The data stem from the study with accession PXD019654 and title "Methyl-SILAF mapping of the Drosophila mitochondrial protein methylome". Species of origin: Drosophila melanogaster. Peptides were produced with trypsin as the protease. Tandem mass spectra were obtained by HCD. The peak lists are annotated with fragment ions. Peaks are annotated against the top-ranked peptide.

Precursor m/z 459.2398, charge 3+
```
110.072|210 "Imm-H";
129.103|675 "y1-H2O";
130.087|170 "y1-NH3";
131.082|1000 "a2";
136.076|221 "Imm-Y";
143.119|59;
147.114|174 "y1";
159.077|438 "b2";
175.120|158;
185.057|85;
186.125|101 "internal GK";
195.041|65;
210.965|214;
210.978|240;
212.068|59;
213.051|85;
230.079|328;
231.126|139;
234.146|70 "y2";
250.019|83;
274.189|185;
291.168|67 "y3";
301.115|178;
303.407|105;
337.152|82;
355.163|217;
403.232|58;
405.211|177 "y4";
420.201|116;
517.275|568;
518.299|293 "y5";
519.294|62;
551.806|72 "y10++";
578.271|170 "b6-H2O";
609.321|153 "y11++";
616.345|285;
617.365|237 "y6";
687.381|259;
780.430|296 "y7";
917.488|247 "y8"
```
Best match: SADGKHYVLNGSK
Conf.: almost certain
Molecular formula: C59H94N18O20; Explained intensity: 57%; Bond coverage: 10 of 12; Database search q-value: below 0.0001; Precursor neutral mass: 1374.698 Da; Order not shown by the fragments: S1-A2, G4-K5